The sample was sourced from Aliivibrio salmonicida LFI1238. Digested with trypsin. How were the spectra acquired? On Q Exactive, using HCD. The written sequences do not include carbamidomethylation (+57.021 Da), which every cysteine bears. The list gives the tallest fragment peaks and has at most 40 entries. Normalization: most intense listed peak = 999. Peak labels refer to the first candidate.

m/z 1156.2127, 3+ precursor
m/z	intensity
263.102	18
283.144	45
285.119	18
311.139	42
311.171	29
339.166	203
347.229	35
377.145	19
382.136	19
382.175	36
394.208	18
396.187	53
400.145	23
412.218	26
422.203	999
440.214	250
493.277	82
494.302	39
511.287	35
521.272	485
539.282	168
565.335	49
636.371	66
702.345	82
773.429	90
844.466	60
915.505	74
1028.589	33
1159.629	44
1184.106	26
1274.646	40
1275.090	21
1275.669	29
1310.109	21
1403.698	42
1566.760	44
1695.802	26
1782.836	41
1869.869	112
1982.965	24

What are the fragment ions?
263.102 -> FD internal, 283.144 -> YF-CO internal, 311.139 -> YF internal, 311.171 -> a3, 339.166 -> b3, 347.229 -> y3, 377.145 -> FDN internal, 382.175 -> YFA internal, 412.218 -> a4, 422.203 -> b4-H2O, 440.214 -> b4, 494.302 -> y4, 511.287 -> a5, 521.272 -> b5-H2O, 539.282 -> b5, 565.335 -> y5, 636.371 -> y6, 702.345 -> b6, 773.429 -> y7, 844.466 -> y8, 915.505 -> y9, 1028.589 -> y10, 1159.629 -> y11, 1274.646 -> y12, 1403.698 -> y13, 1566.760 -> y14, 1695.802 -> y15, 1782.836 -> y16, 1869.869 -> y17, 1982.965 -> y18

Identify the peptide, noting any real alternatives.
(-17.03)-QVQTVYFAFDNSTISSEYEDMLAAHAAFLSK
Reliability: 0.99

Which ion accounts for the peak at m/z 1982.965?
Peak m/z 1982.965 -> y18: the last 18 residues (ISSEYEDMLAAHAAFLSK), charge 1+.

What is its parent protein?
Peptidoglycan-associated lipoprotein (pal, B6EGK4), residues 79 to 109.

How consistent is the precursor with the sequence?
m/z calculated: 1156.2098. Resulting error: +2.5 ppm.

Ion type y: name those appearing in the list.
y3, y4, y5, y6, y7, y8, y9, y10, y11, y12, y13, y14, y15, y16, y17 and y18.